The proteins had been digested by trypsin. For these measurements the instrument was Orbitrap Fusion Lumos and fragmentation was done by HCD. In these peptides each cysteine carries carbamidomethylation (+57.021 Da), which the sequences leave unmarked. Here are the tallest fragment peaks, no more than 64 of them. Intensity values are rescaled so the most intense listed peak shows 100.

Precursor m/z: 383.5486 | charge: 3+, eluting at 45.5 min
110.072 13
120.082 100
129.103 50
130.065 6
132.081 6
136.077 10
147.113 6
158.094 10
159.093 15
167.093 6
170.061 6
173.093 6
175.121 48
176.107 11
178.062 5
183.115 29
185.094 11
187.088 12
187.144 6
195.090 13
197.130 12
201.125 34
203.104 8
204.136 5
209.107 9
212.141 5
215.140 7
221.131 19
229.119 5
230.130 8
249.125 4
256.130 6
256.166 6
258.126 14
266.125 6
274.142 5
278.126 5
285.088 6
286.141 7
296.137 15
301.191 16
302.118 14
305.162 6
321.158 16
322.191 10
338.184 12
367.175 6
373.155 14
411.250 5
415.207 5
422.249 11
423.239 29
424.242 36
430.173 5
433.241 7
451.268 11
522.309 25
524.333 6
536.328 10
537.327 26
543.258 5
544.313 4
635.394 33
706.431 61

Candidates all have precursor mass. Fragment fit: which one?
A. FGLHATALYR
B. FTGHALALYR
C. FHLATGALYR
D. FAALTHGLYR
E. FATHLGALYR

The answer is B, FTGHALALYR. A count of matched b and y ions gives 4 for A, 8 for B, 4 for C, 3 for D and 4 for E.

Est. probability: 99%
Ions assigned:
imm. F 120.082
y6 706.431
y1 175.121
y5 635.394
y4 522.309
a2 221.131
y2-NH3 321.158
internal-TGH 296.137
internal-GH 195.090
imm. H 110.072
y2 338.184
y7++ 422.249
y3 451.268
imm. Y 136.077
y1-NH3 158.094
internal-HAL 322.191
internal-HA 209.107
internal-ALA 256.166
internal-TGHA 367.175
b6-H2O++ 305.162
internal-GHA 266.125
internal-GH-CO 167.093
internal-TGH-H2O 278.126
b2 249.125